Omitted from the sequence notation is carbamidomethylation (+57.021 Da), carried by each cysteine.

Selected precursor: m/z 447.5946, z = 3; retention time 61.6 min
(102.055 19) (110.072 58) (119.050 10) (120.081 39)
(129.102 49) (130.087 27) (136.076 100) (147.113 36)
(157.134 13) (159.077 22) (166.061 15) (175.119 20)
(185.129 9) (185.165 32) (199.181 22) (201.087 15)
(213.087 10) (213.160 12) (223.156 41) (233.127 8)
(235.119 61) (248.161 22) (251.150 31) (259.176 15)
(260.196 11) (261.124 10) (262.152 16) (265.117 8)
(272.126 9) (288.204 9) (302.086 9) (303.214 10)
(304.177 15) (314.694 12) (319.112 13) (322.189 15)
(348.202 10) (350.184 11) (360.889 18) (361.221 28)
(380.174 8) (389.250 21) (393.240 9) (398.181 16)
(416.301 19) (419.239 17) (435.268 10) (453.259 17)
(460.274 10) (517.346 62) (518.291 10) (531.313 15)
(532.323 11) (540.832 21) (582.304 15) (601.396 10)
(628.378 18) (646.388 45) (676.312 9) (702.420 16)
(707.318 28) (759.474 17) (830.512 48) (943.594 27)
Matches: {"YPHIALETLRK": "99%"}
Monoisotopic mass: 1339.7612 Da
Bond coverage: 10 of 10
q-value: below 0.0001
Protein match: Type I restriction enzyme endonuclease subunit (hsdR, A0AAI8QI75)
Stretches of unproven order: none
Peak annotations: imm. E at 102.055; imm. H at 110.072; y1-H2O at 129.102; y1-NH3 at 130.087; imm. Y at 136.076; y1 at 147.113; int IA-CO at 157.134; int IA at 185.129; int HI-CO at 223.156; a2 at 233.127; int PH at 235.119; int HI at 251.150; y4++ at 259.176; b2 at 261.124; y2 at 303.214; y5-H2O++ at 314.694; int HIA at 322.189; b6++ at 348.202; y9+++ at 360.889; b3-H2O at 380.174; y10+++ at 393.240; b3 at 398.181; y3 at 416.301; int PHIA at 419.239; y4 at 517.346; int PHIAL at 532.323; y9++ at 540.832; b5 at 582.304; y5-H2O at 628.378; y5 at 646.388; y6 at 759.474; y7 at 830.512; y8 at 943.594

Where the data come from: The biological source of the sample is Helicobacter cinaedi CCUG 18818 = ATCC BAA-847. Experimental condition: strain: ATCC BAA-847. The proteins were cleaved with trypsin. Acquired on Q Exactive HF.